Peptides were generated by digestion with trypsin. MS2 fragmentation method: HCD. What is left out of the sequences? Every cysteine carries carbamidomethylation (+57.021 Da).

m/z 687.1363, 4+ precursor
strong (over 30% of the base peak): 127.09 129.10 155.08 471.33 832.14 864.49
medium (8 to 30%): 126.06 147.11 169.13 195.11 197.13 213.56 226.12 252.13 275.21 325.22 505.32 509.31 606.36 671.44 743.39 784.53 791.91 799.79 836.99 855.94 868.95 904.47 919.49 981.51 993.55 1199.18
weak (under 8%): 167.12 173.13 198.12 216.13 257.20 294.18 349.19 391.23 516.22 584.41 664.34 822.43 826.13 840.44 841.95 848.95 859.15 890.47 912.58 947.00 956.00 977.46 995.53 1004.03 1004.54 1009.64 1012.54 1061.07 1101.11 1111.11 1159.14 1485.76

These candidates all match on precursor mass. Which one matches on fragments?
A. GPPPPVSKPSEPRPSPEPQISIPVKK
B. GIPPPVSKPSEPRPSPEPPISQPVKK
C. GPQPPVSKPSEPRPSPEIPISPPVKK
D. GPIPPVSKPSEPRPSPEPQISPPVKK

Result: A, GPPPPVSKPSEPRPSPEPQISIPVKK. For the b and y ions, the match counts are 21 for A, 4 for B, 5 for C and 5 for D.

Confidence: firm
Matched peaks: y1 (147.11); y2 (275.21); y4 (471.33); y5 (584.41); y6 (671.44); y7 (784.53); y8 (912.58); y9 (1009.64); y9++ (505.32); y15++ (836.99); y18++ (993.55); y20++ (1101.11); y22++ (1199.18); y22+++ (799.79); y23+++ (832.14); y24+++ (864.49); b2 (155.08); b3 (252.13); b4 (349.19); b17++ (868.95); b19++ (981.51); y1-H2O (129.10); y2-H2O (257.20); a2 (127.09); int. PP-CO (167.12); int. PV-CO (169.13); int. PP (195.11); int. PV (197.13); int. PQ-CO (198.12); int. SK (216.13); int. PQ (226.12); int. PPV (294.18); int. PVK (325.22); int. PPPV (391.23); int. PPVSK (509.31); int. PPPVSK (606.36); int. PSEPRP (664.34)